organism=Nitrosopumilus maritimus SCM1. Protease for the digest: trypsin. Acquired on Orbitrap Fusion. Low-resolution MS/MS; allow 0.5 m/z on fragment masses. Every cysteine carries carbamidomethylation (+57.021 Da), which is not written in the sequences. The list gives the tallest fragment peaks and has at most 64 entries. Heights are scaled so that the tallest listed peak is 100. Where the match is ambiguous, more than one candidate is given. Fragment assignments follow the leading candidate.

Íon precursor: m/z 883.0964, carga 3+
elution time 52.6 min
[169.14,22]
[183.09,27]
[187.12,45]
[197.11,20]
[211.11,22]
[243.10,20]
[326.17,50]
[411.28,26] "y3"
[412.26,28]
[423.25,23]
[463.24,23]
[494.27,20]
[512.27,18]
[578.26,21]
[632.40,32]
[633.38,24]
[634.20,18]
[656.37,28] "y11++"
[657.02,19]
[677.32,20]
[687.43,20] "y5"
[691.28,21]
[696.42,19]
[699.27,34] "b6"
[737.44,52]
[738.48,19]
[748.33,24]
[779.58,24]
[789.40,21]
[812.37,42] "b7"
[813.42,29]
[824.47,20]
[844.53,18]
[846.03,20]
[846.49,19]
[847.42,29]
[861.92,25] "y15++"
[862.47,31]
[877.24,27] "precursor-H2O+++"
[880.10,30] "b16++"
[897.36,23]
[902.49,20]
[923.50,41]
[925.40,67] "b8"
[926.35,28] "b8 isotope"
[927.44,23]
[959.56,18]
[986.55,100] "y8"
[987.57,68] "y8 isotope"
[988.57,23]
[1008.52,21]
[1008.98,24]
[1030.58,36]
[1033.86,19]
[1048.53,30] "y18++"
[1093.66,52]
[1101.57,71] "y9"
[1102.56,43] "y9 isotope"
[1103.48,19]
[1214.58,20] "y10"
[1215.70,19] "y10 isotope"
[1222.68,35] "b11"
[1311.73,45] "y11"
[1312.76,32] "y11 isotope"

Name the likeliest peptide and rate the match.
1. YADDSM[Oxidation]IIPVTNPLDPMAYITYK	99%

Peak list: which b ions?
b6, b7, b8, b11 and b16.

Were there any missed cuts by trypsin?
Missed sites: 0.

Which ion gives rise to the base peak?
The ion y8 accounts for m/z 986.55: the last 8 residues (PMAYITYK), charge 1+.

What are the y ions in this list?
y3, y5, y8, y9, y10, y11, y15 and y18.